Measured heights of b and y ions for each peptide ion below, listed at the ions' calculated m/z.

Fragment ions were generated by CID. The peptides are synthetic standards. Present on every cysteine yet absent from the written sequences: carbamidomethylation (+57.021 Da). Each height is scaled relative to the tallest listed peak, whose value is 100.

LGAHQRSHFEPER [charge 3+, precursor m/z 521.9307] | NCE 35
1185.58; 1% = y9 | 1163.57; 2% = b10 | 1034.53; 1% = b9 | 901.42; 7% = y7 | 887.46; 8% = b8 | 814.38; 6% = y6 | 750.40; 3% = b7 | 725.85; 30% = y12²⁺ | 697.34; 21% = y11²⁺ | 695.34; 100% = b12²⁺ |
677.33; 44% = y5 | 663.37; 6% = b6 | 661.82; 24% = y10²⁺ | 630.82; 10% = b11²⁺ | 593.29; 54% = y9²⁺ | 582.29; 62% = b10²⁺ | 530.26; 11% = y4 | 529.26; 12% = y8²⁺ | 517.77; 3% = b9²⁺ | 507.27; 50% = b5 |
451.21; 19% = y7²⁺ | 444.23; 30% = b8²⁺ | 407.70; 12% = y6²⁺ | 401.21; 37% = y3 | 379.21; 14% = b4 | 375.70; 5% = b7²⁺ | 339.17; 3% = y5²⁺ | 332.19; 5% = b6²⁺ | 304.16; 4% = y2 | 254.14; 2% = b5²⁺ |
242.15; 3% = b3 | 201.11; 2% = y3²⁺ | 190.11; 1% = b4²⁺ | 175.12; 30% = y1 | 171.11; 4% = b2

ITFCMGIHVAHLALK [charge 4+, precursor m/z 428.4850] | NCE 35
1130.55; 1% = b10 | 1059.51; 1% = b9 | 888.54; 1% = y8 | 823.38; 1% = b7 | 799.42; 1% = y14²⁺ | 751.48; 1% = y7 | 748.90; 1% = y13²⁺ | 726.37; 1% = b13²⁺ | 710.30; 1% = b6 | 675.36; 42% = y12²⁺ |
653.28; 1% = b5 | 652.41; 2% = y6 | 634.31; 3% = b11²⁺ | 595.35; 17% = y11²⁺ | 581.38; 1% = y5 | 533.28; 100% = y14³⁺ | 530.26; 12% = b9²⁺ | 522.28; 2% = b14³⁺ | 522.24; 2% = b4 | 484.58; 1% = b13³⁺ |
480.73; 1% = b8²⁺ | 460.90; 1% = b12³⁺ | 450.58; 17% = y12³⁺ | 444.77; 5% = y8²⁺ | 444.32; 5% = y4 | 423.21; 1% = b11³⁺ | 397.23; 2% = y11³⁺ | 376.24; 1% = y7²⁺ | 362.21; 1% = b3 | 353.55; 2% = y10³⁺ |
331.23; 2% = y3 | 326.71; 1% = y6²⁺ | 296.85; 2% = y8³⁺ | 291.19; 1% = y5²⁺ | 260.20; 1% = y2 | 251.17; 1% = y7³⁺ | 222.66; 2% = y4²⁺ | 218.14; 1% = y6³⁺ | 215.14; 20% = b2 | 166.12; 1% = y3²⁺ |
147.11; 1% = y1

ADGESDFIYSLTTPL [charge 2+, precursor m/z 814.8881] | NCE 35
1497.67; 1% = b14 | 1442.70; 1% = y13 | 1400.62; 93% = b13 | 1385.68; 2% = y12 | 1299.57; 36% = b12 | 1256.64; 6% = y11 | 1198.53; 23% = b11 | 1169.61; 2% = y10 | 1085.44; 20% = b10 | 1054.58; 10% = y9 |
998.41; 73% = b9 | 907.51; 23% = y8 | 835.35; 85% = b8 | 794.43; 100% = y7 | 722.26; 24% = b7 | 631.37; 56% = y6 | 575.19; 10% = b6 | 544.33; 13% = y5 | 460.17; 2% = b5 | 431.25; 11% = y4 |
373.14; 5% = b4 | 330.20; 25% = y3 | 244.09; 1% = b3 | 229.15; 12% = y2

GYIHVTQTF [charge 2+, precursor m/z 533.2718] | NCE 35
900.46; 100% = b8 | 845.45; 9% = y7 | 799.41; 98% = b7 | 732.37; 9% = y6 | 671.35; 32% = b6 | 595.31; 8% = y5 | 570.30; 20% = b5 | 496.24; 15% = y4 | 471.24; 16% = b4 | 450.73; 82% = b8²⁺ |
423.23; 2% = y7²⁺ | 400.21; 3% = b7²⁺ | 395.19; 21% = y3 | 336.18; 1% = b6²⁺ | 334.18; 4% = b3 | 267.13; 73% = y2 | 236.12; 1% = b4²⁺ | 221.09; 8% = b2 | 166.09; 44% = y1

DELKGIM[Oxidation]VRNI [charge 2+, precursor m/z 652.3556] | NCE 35
1172.61; 1% = b10 | 1059.63; 2% = y9 | 1058.57; 1% = b9 | 946.55; 14% = y8 | 902.47; 3% = b8 | 818.46; 100% = y7 | 803.40; 3% = b7 | 761.43; 9% = y6 | 656.36; 2% = b6 | 648.35; 1% = y5 |
594.84; 23% = y10²⁺ | 586.81; 16% = b10²⁺ | 543.28; 5% = b5 | 530.32; 61% = y9²⁺ | 529.79; 5% = b9²⁺ | 501.31; 7% = y4 | 486.26; 2% = b4 | 473.78; 23% = y8²⁺ | 451.74; 1% = b8²⁺ | 402.25; 7% = y3 |
402.20; 7% = b7²⁺ | 381.22; 1% = y6²⁺ | 358.16; 7% = b3 | 328.68; 1% = b6²⁺ | 272.14; 1% = b5²⁺ | 246.14; 2% = y2 | 245.08; 14% = b2

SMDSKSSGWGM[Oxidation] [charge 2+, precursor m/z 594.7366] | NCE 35
1101.43; 1% = y10 | 1023.42; 24% = b10 | 970.39; 100% = y9 | 966.40; 70% = b9 | 855.37; 28% = y8 | 780.32; 16% = b8 | 768.33; 16% = y7 | 723.30; 23% = b7 | 640.24; 29% = y6 | 636.27; 13% = b6 |
553.21; 21% = y5 | 551.22; 8% = y10²⁺ | 549.23; 18% = b5 | 485.70; 11% = y9²⁺ | 483.70; 4% = b9²⁺ | 466.18; 20% = y4 | 428.19; 1% = y8²⁺ | 421.14; 12% = b4 | 409.15; 15% = y3 | 362.15; 1% = b7²⁺ |
334.11; 15% = b3 | 275.12; 1% = b5²⁺ | 223.07; 35% = y2 | 219.08; 18% = b2